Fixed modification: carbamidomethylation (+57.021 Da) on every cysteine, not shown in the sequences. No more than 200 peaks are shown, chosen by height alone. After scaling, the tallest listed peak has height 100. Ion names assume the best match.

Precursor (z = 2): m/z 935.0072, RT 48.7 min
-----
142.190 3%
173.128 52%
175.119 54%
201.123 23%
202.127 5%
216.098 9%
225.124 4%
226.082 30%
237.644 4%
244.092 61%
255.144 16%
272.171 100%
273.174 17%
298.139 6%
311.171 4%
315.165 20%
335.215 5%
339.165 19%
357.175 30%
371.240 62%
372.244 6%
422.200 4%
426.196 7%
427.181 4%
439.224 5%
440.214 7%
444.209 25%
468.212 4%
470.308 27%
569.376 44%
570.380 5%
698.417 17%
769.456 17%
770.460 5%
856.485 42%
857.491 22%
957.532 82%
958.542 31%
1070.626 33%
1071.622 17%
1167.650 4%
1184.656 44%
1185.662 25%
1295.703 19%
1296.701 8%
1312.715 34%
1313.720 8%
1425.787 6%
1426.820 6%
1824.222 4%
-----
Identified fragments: 175.119 y1; 272.171 y2; 371.240 y3; 470.308 y4; 569.376 y5; 698.417 y6; 769.456 y7; 856.485 y8; 957.532 y9; 1070.626 y10; 1184.656 y11; 1312.715 y12; 201.123 b2; 315.165 b3; 444.209 b4; 255.144 y2-NH3; 1295.703 y12-NH3; 298.139 b3-NH3; 426.196 b4-H2O; 427.181 b4-NH3; 173.128 a2; 216.098 NE-CO internal; 226.082 NE-H2O internal; 244.092 NE internal; 339.165 NEL-H2O internal; 357.175 NEL internal; 202.127 b2 M+1; 273.174 y2 M+1; 372.244 y3 M+1; 570.380 y5 M+1; 770.460 y7 M+1; 857.491 y8 M+1; 958.542 y9 M+1; 1071.622 y10 M+1; 1185.662 y11 M+1; 1296.701 y12-NH3 M+1; 1313.720 y12 M+1
Putative peptide: TVNELQNLTSAEVVVPR
Assignment confidence: high, 99%
PTMs: none; Chemical formula: C80H137N23O28; Calculated mass: 1868.0003 Da; Mass error: -0.3 ppm; Explained intensity: 94%; Backbone bonds with an ion: 15 of 16; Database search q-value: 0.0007; Precursor neutral mass: 1868.000 Da; Residues whose order the peaks leave open: T1-V2

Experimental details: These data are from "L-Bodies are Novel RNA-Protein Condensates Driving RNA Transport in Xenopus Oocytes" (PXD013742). Source organism: Xenopus laevis. The study isolates L-bodies, RNA-protein condensates involved in RNA localization in Xenopus oocytes, and characterizes their proteome. Cross-linked stage II oocyte lysate was separated by size-exclusion chromatography, and void-volume fraction pools were immunoprecipitated with antibodies against an hnRNP protein or Staufen, or with control IgG, for LC-MS/MS. Sample details: material: oocyte lysate, cross-linked, size-exclusion void-volume fractions; time: stage II oocyte. The enzyme used for digestion was trypsin. Tandem mass spectra were obtained on Q Exactive.